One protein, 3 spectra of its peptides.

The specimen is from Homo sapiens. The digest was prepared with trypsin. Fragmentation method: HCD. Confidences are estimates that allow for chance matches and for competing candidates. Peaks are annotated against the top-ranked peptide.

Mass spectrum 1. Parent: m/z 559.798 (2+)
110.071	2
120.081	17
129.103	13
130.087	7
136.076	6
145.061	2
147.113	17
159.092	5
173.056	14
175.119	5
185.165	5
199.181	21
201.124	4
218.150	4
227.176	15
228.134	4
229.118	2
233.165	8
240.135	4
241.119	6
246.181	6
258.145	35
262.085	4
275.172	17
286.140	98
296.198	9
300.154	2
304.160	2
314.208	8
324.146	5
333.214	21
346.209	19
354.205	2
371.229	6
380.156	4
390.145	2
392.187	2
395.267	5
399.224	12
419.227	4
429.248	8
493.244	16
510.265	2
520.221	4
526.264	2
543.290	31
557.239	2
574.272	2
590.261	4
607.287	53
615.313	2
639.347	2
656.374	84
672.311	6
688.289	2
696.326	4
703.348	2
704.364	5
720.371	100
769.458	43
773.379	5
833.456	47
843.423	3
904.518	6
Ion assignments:
y1 147.113
y2 218.150
y3 275.172
y4 346.209
y5 493.244
y6 607.287
y7 720.371
y8 833.456
b2 173.056
b3 286.140
b4 399.224
y1-H2O 129.103
y1-NH3 130.087
y2-NH3 201.124
y5-CH4SO 429.248
y6-CH4SO 543.290
y6-NH3 590.261
y7-CH4SO 656.374
y7-NH3 703.348
y8-CH4SO 769.458
a2 145.061
a3 258.145
a4 371.229
int LI-CO 199.181
int LI 227.176
int LN 228.134
int NM[Oxidation] 262.085
int NM[Oxidation]AG 390.145
Hits:
1. DGLILNM[Oxidation]AGAK | 99%

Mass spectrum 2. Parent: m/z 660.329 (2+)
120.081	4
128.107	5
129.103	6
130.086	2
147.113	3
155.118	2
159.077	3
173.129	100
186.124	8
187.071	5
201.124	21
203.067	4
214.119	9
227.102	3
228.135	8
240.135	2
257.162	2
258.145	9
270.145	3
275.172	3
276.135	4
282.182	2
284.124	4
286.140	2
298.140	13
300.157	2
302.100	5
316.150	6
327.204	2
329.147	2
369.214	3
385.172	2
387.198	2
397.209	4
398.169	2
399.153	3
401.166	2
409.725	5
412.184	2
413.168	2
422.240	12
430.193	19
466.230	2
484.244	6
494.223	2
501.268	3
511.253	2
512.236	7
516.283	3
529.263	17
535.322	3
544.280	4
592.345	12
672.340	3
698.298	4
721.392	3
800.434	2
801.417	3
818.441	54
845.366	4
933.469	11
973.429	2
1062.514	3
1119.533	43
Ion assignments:
y1 147.113
y2 275.172
y3 422.240
y4 535.322
y5 592.345
y6 721.392
y7 818.441
y7²⁺ 409.725
y8 933.469
y9 1062.514
y10 1119.533
b2 201.124
b3 258.145
y1-H2O 129.103
y1-NH3 130.086
y2-H2O 257.162
y7-NH3 801.417
b3-H2O 240.135
a2 173.129
int GE-CO 159.077
int GE 187.071
int PQ[Deamidated] 227.102
int FQ 276.135
int PQ[Deamidated]G 284.124
int VGE 286.140
int Q[Deamidated]GL 300.157
int GED 302.100
int PQ[Deamidated]GL 397.209
int GEDP 399.153
int VGED 401.166
int PQ[Deamidated]GLF 544.280
int PQ[Deamidated]GLFQ 672.340
Imm-F 120.081
Hits:
1. TVGEDPQ[Deamidated]GLFQK | 99%

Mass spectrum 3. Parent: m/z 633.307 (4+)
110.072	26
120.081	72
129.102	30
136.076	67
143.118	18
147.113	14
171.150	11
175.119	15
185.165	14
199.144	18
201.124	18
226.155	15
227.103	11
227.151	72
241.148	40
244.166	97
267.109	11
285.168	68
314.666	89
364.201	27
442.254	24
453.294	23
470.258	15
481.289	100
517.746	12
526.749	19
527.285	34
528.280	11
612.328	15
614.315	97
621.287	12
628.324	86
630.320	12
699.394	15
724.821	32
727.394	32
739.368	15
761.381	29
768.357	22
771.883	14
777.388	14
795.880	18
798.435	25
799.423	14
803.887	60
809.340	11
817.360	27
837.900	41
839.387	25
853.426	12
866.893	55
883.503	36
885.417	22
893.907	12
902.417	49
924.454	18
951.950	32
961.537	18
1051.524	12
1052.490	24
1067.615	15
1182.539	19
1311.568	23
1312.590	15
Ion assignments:
y1 147.113
y2 244.166
y4 470.258
y5 527.285
y6 614.315
y7 761.381
y8 924.454
y10 1182.539
y11 1311.568
y12²⁺ 724.821
y14²⁺ 817.360
y15²⁺ 866.893
y16²⁺ 902.417
y17²⁺ 951.950
b2 285.168
b4 481.289
b4²⁺ 241.148
b5 628.324
b5²⁺ 314.666
b6 727.394
b6²⁺ 364.201
b7 798.435
b13²⁺ 739.368
b14²⁺ 803.887
b15²⁺ 885.417
y1-H2O 129.102
y2-H2O 226.155
y16-NH3²⁺ 893.907
a4 453.294
a6 699.394
int PE 227.103
int HE 267.109
Imm-H 110.072
Imm-F 120.081
Imm-Y 136.076
Hits:
1. RQPVM[Oxidation]VAVGQHEEEYFSGPEPK | 99%

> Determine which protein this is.
Polyunsaturated fatty acid lipoxygenase ALOX15 (ALOX15, P16050).

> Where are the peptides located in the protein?
TVGEDPQGLFQK (115-126), DGLILNMAGAK (146-156), RQPVMVAVGQHEEEYFSGPEPK (599-620).

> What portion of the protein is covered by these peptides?
Covered residues: 45/662 (7%).